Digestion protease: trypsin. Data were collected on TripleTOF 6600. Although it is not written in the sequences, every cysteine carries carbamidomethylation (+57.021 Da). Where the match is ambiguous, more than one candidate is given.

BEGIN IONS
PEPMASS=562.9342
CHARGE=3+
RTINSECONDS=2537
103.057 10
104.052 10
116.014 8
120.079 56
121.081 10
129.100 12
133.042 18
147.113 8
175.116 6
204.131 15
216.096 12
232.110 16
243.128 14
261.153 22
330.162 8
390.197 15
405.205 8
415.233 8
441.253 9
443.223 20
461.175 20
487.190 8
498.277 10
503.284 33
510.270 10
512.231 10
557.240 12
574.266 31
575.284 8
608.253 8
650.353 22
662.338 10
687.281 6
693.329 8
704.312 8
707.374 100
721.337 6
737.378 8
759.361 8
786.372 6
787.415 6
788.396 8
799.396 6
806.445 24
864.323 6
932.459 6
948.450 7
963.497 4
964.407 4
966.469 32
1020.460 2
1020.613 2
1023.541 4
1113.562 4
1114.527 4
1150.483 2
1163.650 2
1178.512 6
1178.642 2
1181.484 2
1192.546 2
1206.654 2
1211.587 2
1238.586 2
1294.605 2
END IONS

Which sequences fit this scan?
ITNNMFCVGFLEGGK
Conf.: 99%

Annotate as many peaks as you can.
104.052 M immonium | 120.079 F immonium | 121.081 F immonium isotope | 133.042 C(cam) immonium | 147.113 y1+ | 204.131 y2+ | 216.096 TN internal | 261.153 y3+ | 390.197 y4+ | 415.233 a4+ | 443.223 b4+ | 503.284 y5+ | 557.240 b5-NH3+ | 574.266 b5+ | 650.353 y6+ | 704.312 b6-NH3+ | 707.374 y7+ | 721.337 b6+ | 806.445 y8+ | 864.323 b7-NH3+ | 948.450 y9-H2O+ | 966.469 y9+ | 1113.562 y10+